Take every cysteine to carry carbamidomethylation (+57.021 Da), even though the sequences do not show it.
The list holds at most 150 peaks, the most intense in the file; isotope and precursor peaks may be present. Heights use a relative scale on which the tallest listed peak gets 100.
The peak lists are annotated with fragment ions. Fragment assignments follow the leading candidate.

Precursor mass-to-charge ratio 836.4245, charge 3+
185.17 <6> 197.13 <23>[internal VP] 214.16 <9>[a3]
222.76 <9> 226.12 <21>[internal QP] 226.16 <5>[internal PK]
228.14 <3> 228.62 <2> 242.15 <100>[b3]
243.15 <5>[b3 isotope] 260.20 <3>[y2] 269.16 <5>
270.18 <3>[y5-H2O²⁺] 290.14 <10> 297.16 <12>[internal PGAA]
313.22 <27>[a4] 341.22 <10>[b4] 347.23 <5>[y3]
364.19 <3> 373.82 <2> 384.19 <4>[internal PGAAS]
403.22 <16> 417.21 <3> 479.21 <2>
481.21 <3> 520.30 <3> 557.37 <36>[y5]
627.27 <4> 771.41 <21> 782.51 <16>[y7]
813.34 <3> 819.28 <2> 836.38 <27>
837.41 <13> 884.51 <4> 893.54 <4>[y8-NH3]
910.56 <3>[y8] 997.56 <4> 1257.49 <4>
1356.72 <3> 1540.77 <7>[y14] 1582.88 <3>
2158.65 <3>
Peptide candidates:
1. AGLVPGAASNEGEAEEDQPKPLSLK [90%]
Mods: none
Molecular formula: C107H175N29O40
Calculated mass: 2506.2551 Da
Precursor error: -1.4 ppm
Explained intensity: 65%
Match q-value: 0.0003
Observed mass: 2506.252 Da
Residues the ladder does not order: A1-L3, P5-E11, G12-D17, P19-K20, P21-L22, L24-K25

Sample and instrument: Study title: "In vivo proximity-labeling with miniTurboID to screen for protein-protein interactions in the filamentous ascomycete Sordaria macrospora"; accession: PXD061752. Organism of origin: Sordaria macrospora. Proximity labeling (BioID) with a smaller miniTurboID biotin ligase was tested in the filamentous fungus Sordaria macrospora, using the STRIPAK interactor SCI1 as bait. Strains expressing SCI1-TurboID, SCI1-miniTurboID (complementing a sci1 deletion) or free TurboID (control) were grown in three biological replicates, and biotinylated proteins were enriched and identified by label-free LC-MS. Mycelium grown 3 days in BMM, biotin pulse; lysis, Strep-Tactin affinity capture of biotinylated proteins, SDS-PAGE, in-gel trypsin digestion, C18 StageTips; nanoLC C18 on Q Exactive HF, data-dependent top10 HCD; MaxQuant LFQ. Sample details: material: mycelium, biotin affinity-enriched proteins; medium: Biomalt maize medium. Proteins were proteolysed with trypsin. Data acquired on Q Exactive HF. Fragments with a clear isotope pattern were recalculated as singly charged ions.